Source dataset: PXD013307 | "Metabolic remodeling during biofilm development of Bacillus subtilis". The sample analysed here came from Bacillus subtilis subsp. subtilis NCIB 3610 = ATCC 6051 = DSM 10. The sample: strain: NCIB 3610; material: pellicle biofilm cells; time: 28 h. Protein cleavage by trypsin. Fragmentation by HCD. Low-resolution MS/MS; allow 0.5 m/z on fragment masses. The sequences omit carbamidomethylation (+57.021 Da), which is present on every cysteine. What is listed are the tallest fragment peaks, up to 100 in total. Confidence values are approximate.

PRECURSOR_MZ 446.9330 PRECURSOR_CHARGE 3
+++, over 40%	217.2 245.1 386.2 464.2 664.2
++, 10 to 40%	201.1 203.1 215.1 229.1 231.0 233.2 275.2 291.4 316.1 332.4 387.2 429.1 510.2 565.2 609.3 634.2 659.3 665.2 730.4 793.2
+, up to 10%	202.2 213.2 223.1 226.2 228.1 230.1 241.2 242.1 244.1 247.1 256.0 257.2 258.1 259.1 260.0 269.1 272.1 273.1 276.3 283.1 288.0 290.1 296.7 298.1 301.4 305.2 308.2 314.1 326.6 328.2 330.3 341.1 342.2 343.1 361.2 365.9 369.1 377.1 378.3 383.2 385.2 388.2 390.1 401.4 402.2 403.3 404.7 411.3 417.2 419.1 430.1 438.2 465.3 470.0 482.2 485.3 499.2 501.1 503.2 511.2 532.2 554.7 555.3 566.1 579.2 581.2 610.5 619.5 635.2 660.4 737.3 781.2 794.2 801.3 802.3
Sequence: QRGPAVAGVLDKK
Certainty: 98%
Modified residues: none
Calculated mass: 1337.7779 Da
Error: -0.6 ppm
Intensity explained: 13%
Bond coverage: 8 of 12
Taxon: Bacillus subtilis
Measured neutral mass: 1337.777 Da
Residues the ladder does not order: Q1-G3, P4-A5
Marked peaks:
275.2  y(2)
330.3  y(6)(2+)
342.2  b(3)
390.1  y(3)
485.3  y(4)-H2O
503.2  y(4)
510.2  b(5)
511.2  b(5) iso1
609.3  b(6)
659.3  y(6)
660.4  y(6) iso1
730.4  y(7)
737.3  b(8)